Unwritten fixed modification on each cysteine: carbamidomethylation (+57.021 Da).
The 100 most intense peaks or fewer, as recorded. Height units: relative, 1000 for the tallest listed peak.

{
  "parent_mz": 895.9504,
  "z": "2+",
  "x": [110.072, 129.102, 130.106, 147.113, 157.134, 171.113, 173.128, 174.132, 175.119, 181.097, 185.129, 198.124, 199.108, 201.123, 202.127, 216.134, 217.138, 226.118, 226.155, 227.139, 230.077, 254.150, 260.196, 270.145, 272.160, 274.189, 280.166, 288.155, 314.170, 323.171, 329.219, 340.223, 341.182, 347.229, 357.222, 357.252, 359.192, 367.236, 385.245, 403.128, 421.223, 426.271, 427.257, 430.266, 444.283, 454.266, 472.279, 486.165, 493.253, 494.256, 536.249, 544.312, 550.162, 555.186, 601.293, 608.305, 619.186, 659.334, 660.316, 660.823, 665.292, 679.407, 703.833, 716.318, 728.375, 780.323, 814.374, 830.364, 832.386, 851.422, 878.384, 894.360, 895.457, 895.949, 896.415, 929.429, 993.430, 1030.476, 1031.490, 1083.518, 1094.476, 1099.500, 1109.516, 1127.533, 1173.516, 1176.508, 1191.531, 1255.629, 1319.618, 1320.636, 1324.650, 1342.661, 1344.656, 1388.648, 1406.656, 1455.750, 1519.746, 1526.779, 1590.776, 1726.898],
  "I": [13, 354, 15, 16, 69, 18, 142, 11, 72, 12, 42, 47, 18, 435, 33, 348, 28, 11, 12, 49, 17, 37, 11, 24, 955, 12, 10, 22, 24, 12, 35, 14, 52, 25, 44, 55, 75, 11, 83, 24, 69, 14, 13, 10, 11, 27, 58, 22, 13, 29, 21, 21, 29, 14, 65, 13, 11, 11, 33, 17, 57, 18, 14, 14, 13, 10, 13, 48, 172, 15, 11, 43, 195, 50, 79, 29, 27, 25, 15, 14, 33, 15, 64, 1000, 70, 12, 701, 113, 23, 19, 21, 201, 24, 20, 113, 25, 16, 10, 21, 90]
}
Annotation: 175.12 y1 +R; 274.19 y2 +V; 421.22 y3 +M[Oxidation]; 536.25 y4 +D; 665.29 y5 +E; 780.32 y6 +D; 993.43 y8 +VN; 1094.48 y9 +T; 1191.53 y10 +P; 1319.62 y11 +K; 660.32 y11^2; 1406.66 y12 +S; 703.83 y12^2; 1519.75 y13 +I; 1590.78 y14 +A; 201.12 b2 +SL; 272.16 b3 +A; 385.25 b4 +I; 472.28 b5 +S; 357.22 y3-CH4SO; 601.29 y5-CH4SO; 716.32 y6-CH4SO; 830.36 y7-CH4SO; 929.43 y8-CH4SO; 1030.48 y9-CH4SO; 1127.53 y10-CH4SO; 1173.52 y10-H2O; 1255.63 y11-CH4SO; 1342.66 y12-CH4SO; 1388.65 y12-H2O; 1455.75 y13-CH4SO; 1526.78 y14-CH4SO; 254.15 b3-H2O; 367.24 b4-H2O; 454.27 b5-H2O; 679.41 b7-H2O; 173.13 a2; 357.25 a4; 444.28 a5; 895.95 p^2; 157.13 int. LA-CO; 171.11 int. PT-CO; 181.10 int. PT-H2O; 185.13 int. LA; 198.12 int. SK-H2O; 199.11 int. PT; 216.13 int. SK; 226.16 int. KP; 230.08 int. ND; 329.22 int. ISK; 426.27 int. ISKP; 174.13 a2 13C; 202.13 b2 13C; 217.14 int. SK 13C; 660.82 y11^2 13C
Top hit: SLAISKPTVNDEDM[Oxidation]VR [99%]
Modified residues: oxidation on M14
Theoretical neutral mass: 1789.8880 Da
Precursor error: -1.0 ppm
Bonds covered: 13 of 15
Species: Spodoptera frugiperda
Neutral mass: 1789.886 Da
Residues whose order the peaks leave open: S1-L2, V9-N10

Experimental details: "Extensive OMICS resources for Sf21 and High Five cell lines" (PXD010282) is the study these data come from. Species in the dataset: Spodoptera frugiperda and Trichoplusia ni. Conditions of this sample: strain: Sf21; material: cells; extract: tryptic peptides, high pH reversed-phase prefractionated; method: MaxQuant Andromeda peak list, HCD FTMS. Enzyme: trypsin. Note that fragments of known charge are reported as if singly charged.